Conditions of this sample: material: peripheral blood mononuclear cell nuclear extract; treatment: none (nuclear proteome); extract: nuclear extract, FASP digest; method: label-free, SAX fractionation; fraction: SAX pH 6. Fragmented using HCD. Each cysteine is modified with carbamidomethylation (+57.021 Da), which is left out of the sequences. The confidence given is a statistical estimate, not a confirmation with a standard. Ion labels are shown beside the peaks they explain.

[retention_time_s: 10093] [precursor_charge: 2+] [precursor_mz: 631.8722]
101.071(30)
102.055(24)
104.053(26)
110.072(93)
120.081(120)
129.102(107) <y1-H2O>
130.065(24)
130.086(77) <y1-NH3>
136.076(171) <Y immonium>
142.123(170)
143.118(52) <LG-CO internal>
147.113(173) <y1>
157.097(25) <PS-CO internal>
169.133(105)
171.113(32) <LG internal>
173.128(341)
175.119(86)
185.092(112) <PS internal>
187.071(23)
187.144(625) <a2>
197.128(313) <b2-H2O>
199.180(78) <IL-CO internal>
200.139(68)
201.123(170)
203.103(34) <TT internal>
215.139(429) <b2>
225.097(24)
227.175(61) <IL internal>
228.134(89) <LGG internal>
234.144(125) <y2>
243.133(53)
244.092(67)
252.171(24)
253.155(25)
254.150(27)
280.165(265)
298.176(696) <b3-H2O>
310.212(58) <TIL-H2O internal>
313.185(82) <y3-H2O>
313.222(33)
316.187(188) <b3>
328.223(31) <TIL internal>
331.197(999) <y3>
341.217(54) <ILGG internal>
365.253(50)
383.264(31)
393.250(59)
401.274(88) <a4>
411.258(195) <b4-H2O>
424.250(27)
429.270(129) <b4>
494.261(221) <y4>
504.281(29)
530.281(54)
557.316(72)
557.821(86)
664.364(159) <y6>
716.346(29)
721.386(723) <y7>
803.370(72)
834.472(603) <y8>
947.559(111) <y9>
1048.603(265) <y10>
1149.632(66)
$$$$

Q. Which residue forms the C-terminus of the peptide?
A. K, that is, lysine.

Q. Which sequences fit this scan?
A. ITTILGGLYPSK [0.99]

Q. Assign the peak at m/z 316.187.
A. The ion b3 gives the peak at m/z 316.187; it corresponds to the first 3 residues (ITT), charge 1+.

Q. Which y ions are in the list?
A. y1, y2, y3, y4, y6, y7, y8, y9 and y10.

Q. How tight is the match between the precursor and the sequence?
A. Using the theoretical m/z of 631.8714, one obtains an error of +1.3 ppm.

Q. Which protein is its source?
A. Galectin-9 (LGALS9, O00182), residues 228 to 239.